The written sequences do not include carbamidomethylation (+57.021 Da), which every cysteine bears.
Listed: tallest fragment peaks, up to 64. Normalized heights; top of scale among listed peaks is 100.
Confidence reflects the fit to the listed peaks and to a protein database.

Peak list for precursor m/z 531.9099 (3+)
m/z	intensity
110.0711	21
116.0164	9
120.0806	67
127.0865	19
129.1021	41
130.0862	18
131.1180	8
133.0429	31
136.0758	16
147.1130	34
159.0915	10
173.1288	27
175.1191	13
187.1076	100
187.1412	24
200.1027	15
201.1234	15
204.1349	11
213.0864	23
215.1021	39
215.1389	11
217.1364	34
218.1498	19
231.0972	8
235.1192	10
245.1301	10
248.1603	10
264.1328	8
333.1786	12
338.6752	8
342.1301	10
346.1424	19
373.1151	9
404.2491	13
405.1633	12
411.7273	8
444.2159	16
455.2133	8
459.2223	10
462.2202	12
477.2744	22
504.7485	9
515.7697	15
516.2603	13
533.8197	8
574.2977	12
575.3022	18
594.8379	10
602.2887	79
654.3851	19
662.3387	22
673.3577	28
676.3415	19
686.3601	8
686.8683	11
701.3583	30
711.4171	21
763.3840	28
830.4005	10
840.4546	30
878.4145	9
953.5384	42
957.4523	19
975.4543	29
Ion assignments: 147.1130 -> y1, 218.1498 -> y2, 333.1786 -> y3, 462.2202 -> y4, 575.3022 -> y5, 662.3387 -> y6, 763.3840 -> y7, 878.4145 -> y8, 975.4543 -> y9, 215.1021 -> b2, 346.1424 -> b3, 459.2223 -> b4, 129.1021 -> y1-18, 130.0862 -> y1-17, 201.1234 -> y2-17, 444.2159 -> y4-18, 957.4523 -> y9-18, 187.1076 -> a2, 373.1151 -> internal-CPD, 405.1633 -> internal-MIC, 133.0429 -> imm(C(cam))
What it could be:
  DVMICPDTSLEDAK, 99%
Calculated mass: 1592.7062 Da
Precursor error: +1.0 ppm
Matched intensity: 39%
Bonds covered: 12 of 13
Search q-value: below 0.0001
Species: Mus musculus
Likely interfering peptide: RTGETGVEETILEGHLGVTK (4+), giving 248.1603 -> y2, 404.2491 -> y4, 602.2887 -> b6, 701.3583 -> b7, 711.4171 -> y7, 830.4005 -> b8, 840.4546 -> y8, 953.5384 -> y9

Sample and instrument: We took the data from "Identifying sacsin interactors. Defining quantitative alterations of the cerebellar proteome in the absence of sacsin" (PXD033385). Species listed for the study: Homo sapiens and Mus musculus. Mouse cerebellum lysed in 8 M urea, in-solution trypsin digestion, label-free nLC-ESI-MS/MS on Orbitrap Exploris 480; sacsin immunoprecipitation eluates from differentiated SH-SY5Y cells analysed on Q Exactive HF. Sample conditions: strain: C57BL/6; material: cerebellum; genotype: Sacs knockout; extract: whole tissue lysate (8 M urea); method: Orbitrap Exploris 480. The enzyme used for digestion was trypsin. Method used for fragmentation: HCD.